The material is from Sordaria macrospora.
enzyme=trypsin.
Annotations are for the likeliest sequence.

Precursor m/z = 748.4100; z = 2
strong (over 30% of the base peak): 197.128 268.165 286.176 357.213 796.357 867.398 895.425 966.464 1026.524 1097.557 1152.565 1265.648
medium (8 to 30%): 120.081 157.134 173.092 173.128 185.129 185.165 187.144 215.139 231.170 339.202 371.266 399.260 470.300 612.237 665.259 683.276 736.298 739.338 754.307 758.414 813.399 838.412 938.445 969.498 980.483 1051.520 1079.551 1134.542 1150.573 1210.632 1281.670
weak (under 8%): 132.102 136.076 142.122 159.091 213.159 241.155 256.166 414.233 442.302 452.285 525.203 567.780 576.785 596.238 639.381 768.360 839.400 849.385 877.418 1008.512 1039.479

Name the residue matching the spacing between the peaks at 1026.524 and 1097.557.
The separation is 71.033, consistent with alanine (A) at residue mass 71.037.

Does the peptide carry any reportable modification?
Negative.

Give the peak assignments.
132.102  y1
231.170  y2
639.381  y6
969.498  y10
1026.524  y11
1097.557  y12
1210.632  y13
1281.670  y14
215.139  b2
286.176  b3
399.260  b4
470.300  b5
1152.565  b13
576.785  b13++
1265.648  b14
213.159  y2-H2O
1008.512  y11-H2O
1079.551  y12-H2O
197.128  b2-H2O
268.165  b3-H2O
452.285  b5-H2O
567.780  b13-H2O++
187.144  a2
371.266  a4
442.302  a5
157.134  AL-CO internal
173.092  TA internal
185.129  AL internal
256.166  ALA internal
357.213  TALA internal

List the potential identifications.
ITALAGGGESHSALVL (0.99)

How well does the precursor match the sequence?
Since the calculated m/z is 748.4094, the error works out to +0.8 ppm.

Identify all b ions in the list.
b2, b3, b4, b5, b13 and b14.